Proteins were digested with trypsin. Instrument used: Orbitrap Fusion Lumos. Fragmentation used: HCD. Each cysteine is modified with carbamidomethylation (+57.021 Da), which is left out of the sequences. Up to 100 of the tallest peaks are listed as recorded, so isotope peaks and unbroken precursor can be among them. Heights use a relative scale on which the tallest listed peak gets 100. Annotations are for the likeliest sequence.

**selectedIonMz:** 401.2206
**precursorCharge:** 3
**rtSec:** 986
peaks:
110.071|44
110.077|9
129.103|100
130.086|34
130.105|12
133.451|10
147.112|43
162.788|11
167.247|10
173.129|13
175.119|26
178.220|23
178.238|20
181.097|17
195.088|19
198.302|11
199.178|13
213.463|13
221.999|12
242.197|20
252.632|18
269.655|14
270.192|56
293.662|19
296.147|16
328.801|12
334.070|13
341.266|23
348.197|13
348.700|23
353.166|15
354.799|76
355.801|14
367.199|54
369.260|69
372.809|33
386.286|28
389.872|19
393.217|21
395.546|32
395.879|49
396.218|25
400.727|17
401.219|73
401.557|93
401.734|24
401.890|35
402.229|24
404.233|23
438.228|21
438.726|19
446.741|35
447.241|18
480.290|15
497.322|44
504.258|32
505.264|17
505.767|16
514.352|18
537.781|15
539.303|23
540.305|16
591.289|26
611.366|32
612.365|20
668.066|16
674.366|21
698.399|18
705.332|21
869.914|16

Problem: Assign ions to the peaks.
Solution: y1 147.112, y3 367.199, y4 504.258, y4^2 252.632, y5 591.289, y5^2 296.147, y6 705.332, y6^2 353.166, b2 270.192, b3 369.260, b4 497.322, b5 611.366, b6 698.399, b8^2 446.741, y1-H2O 129.103, y1-NH3 130.086, b4-NH3 480.290, b8-NH3^2 438.228, a2 242.197, a3 341.266, prec-NH3^3 395.546, prec^3 401.219, internal HG 195.088, imm(H) 110.071, y1-H2O M+1 130.105, prec^3 M+1 401.557, prec^3 M+2 401.890, prec^3 M+3 402.229, b8-NH3^2 M+1 438.726, b8^2 M+1 447.241, y4 M+1 505.264, b5 M+1 612.365

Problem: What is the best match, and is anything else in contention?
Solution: RIVQNSHGYK (prob. 99%)